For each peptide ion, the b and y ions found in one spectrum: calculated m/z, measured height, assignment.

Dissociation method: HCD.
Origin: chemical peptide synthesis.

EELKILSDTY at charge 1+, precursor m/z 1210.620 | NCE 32
[
259.0925 (int. 75) = b(2)
283.1288 (int. 4) = y(2)
372.1765 (int. 46) = b(3)
500.2715 (int. 30) = b(4)
613.3555 (int. 100) = b(5)
711.3560 (int. 3) = y(6)
726.4396 (int. 29) = b(6)
813.4716 (int. 8) = b(7)
839.4509 (int. 12) = y(7)
928.4986 (int. 7) = b(8)
952.5350 (int. 4) = y(8)
1029.5463 (int. 3) = b(9)
]

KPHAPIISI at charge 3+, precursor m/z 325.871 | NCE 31
[
110.0706 (int. 32) = imm. H
132.1019 (int. 91) = y(1)
217.6292 (int. 6) = b(4)(2+)
219.1339 (int. 38) = y(2)
226.1550 (int. 27) = b(2)
266.1555 (int. 44) = b(5)(2+)
322.6976 (int. 27) = b(6)(2+)
363.2139 (int. 18) = b(3)
434.2510 (int. 90) = b(4)
531.3038 (int. 17) = b(5)
644.3879 (int. 100) = b(6)
757.4719 (int. 10) = b(7)
]

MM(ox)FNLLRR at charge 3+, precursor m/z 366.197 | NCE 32
[
166.1137 (int. 2) = y(2)(2+)
175.1190 (int. 100) = y(1)
222.6557 (int. 4) = y(3)(2+)
279.0832 (int. 4) = b(2)
279.1977 (int. 10) = y(4)(2+)
331.2201 (int. 4) = y(2)
336.2192 (int. 29) = y(5)(2+)
409.7534 (int. 95) = y(6)(2+)
483.2711 (int. 15) = y(7)(2+)
671.4311 (int. 7) = y(5)
818.4995 (int. 1) = y(6)
]

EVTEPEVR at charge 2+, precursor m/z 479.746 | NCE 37
[
175.1190 (int. 21) = y(1)
229.1183 (int. 8) = b(2)
250.6450 (int. 16) = y(4)(2+)
274.1874 (int. 53) = y(2)
330.1660 (int. 1) = b(3)
403.2299 (int. 7) = y(3)
459.2086 (int. 1) = b(4)
500.2827 (int. 100) = y(4)
556.2613 (int. 1) = b(5)
629.3253 (int. 8) = y(5)
730.3730 (int. 33) = y(6)
829.4414 (int. 1) = y(7)
]

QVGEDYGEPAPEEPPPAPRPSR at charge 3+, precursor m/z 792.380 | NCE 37
[
175.1190 (int. 48) = y(1)
228.1343 (int. 13) = b(2)
306.6824 (int. 3) = y(5)(2+)
359.2037 (int. 10) = y(3)
390.7274 (int. 7) = y(7)(2+)
439.2538 (int. 30) = y(8)(2+)
487.7802 (int. 100) = y(9)(2+)
552.3015 (int. 11) = y(10)(2+)
665.3491 (int. 41) = y(12)(2+)
700.8677 (int. 10) = y(13)(2+)
749.3940 (int. 64) = y(14)(2+)
780.4475 (int. 9) = y(7)
877.5002 (int. 10) = y(8)
923.9578 (int. 25) = y(17)(2+)
974.5530 (int. 28) = y(9)
981.4713 (int. 6) = y(18)(2+)
1074.5033 (int. 17) = y(20)(2+)
1329.6909 (int. 4) = y(12)
]

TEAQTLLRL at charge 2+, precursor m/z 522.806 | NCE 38
[
132.1019 (int. 2) = y(1)
231.0975 (int. 97) = b(2)
257.6892 (int. 1) = y(4)(2+)
288.2030 (int. 23) = y(2)
302.1347 (int. 13) = b(3)
372.2423 (int. 1) = y(6)(2+)
401.2871 (int. 33) = y(3)
430.1932 (int. 1) = b(4)
457.2587 (int. 1) = b(8)(2+)
514.3712 (int. 29) = y(4)
531.2409 (int. 1) = b(5)
615.4188 (int. 75) = y(5)
743.4774 (int. 39) = y(6)
814.5145 (int. 100) = y(7)
943.5571 (int. 7) = y(8)
]

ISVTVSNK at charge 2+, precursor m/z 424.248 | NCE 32
[
147.1128 (int. 13) = y(1)
201.1234 (int. 55) = b(2)
261.1557 (int. 26) = y(2)
300.1918 (int. 2) = b(3)
324.1898 (int. 2) = y(6)(2+)
348.1878 (int. 74) = y(3)
401.2395 (int. 1) = b(4)
447.2562 (int. 35) = y(4)
548.3038 (int. 67) = y(5)
647.3723 (int. 54) = y(6)
734.4043 (int. 100) = y(7)
]

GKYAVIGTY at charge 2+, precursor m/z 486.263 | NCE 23
[
182.0812 (int. 100) = y(1)
186.1237 (int. 21) = b(2)
283.1288 (int. 24) = y(2)
316.6920 (int. 1) = b(6)(2+)
340.1503 (int. 29) = y(3)
345.2027 (int. 1) = b(7)(2+)
349.1870 (int. 4) = b(3)
395.7265 (int. 5) = b(8)(2+)
420.2242 (int. 15) = b(4)
453.2344 (int. 22) = y(4)
457.7527 (int. 1) = y(8)(2+)
519.2925 (int. 34) = b(5)
552.3028 (int. 6) = y(5)
623.3399 (int. 1) = y(6)
632.3766 (int. 35) = b(6)
689.3981 (int. 10) = b(7)
786.4033 (int. 3) = y(7)
790.4457 (int. 24) = b(8)
]

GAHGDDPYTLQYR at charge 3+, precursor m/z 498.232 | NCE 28
[
129.0659 (int. 2) = b(2)
175.1190 (int. 9) = y(1)
266.1248 (int. 8) = b(3)
277.1037 (int. 2) = b(6)(2+)
290.1661 (int. 7) = y(4)(2+)
325.6301 (int. 27) = b(7)(2+)
338.1823 (int. 17) = y(2)
340.6899 (int. 7) = y(5)(2+)
407.1617 (int. 6) = b(8)(2+)
438.1732 (int. 4) = b(5)
457.6856 (int. 10) = b(9)(2+)
466.2408 (int. 62) = y(3)
470.7480 (int. 4) = y(7)(2+)
553.2001 (int. 45) = b(6)
579.3250 (int. 54) = y(4)
650.2529 (int. 45) = b(7)
680.3726 (int. 100) = y(5)
813.3162 (int. 20) = b(8)
843.4359 (int. 5) = y(6)
914.3639 (int. 6) = b(9)
]

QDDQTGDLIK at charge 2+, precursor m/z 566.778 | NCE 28
[
147.1128 (int. 88) = y(1)
244.0928 (int. 32) = b(2)
260.1969 (int. 73) = y(2)
359.1198 (int. 35) = b(3)
373.2809 (int. 28) = y(3)
488.3079 (int. 6) = y(4)
545.3293 (int. 100) = y(5)
646.3770 (int. 93) = y(6)
774.4356 (int. 15) = y(7)
889.4625 (int. 58) = y(8)
1004.4895 (int. 30) = y(9)
]

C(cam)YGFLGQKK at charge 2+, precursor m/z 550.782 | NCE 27
[
147.1128 (int. 14) = y(1)
275.2078 (int. 10) = y(2)
324.1013 (int. 27) = b(2)
360.7238 (int. 1) = y(6)(2+)
381.1227 (int. 24) = b(3)
389.2345 (int. 5) = y(7)(2+)
403.2664 (int. 2) = y(3)
460.2878 (int. 28) = y(4)
470.7662 (int. 11) = y(8)(2+)
477.7287 (int. 1) = b(8)(2+)
528.1911 (int. 9) = b(4)
573.3719 (int. 26) = y(5)
641.2752 (int. 4) = b(5)
698.2966 (int. 1) = b(6)
720.4403 (int. 12) = y(6)
777.4617 (int. 100) = y(7)
826.3552 (int. 3) = b(7)
940.5251 (int. 10) = y(8)
954.4502 (int. 3) = b(8)
]

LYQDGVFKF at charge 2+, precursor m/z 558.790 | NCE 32
[
166.0863 (int. 22) = y(1)
277.1547 (int. 43) = b(2)
294.1812 (int. 62) = y(2)
405.2133 (int. 9) = b(3)
420.7162 (int. 5) = y(7)(2+)
441.2496 (int. 53) = y(3)
520.2402 (int. 5) = b(4)
540.3181 (int. 5) = y(4)
577.2617 (int. 3) = b(5)
597.3395 (int. 40) = y(5)
676.3301 (int. 9) = b(6)
712.3665 (int. 61) = y(6)
823.3985 (int. 84) = b(7)
840.4250 (int. 100) = y(7)
951.4935 (int. 1) = b(8)
1003.4883 (int. 64) = y(8)
]

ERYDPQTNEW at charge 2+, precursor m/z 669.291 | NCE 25
[
205.0972 (int. 64) = y(1)
286.1510 (int. 6) = b(2)
334.1397 (int. 10) = y(2)
445.7038 (int. 6) = b(7)(2+)
448.1827 (int. 9) = y(3)
449.2143 (int. 6) = b(3)
502.7253 (int. 9) = b(8)(2+)
549.2303 (int. 10) = y(4)
564.2413 (int. 79) = b(4)
567.2465 (int. 52) = b(9)(2+)
661.2940 (int. 20) = b(5)
774.3417 (int. 22) = y(6)
789.3526 (int. 68) = b(6)
890.4003 (int. 45) = b(7)
1004.4432 (int. 60) = b(8)
1133.4858 (int. 100) = b(9)
]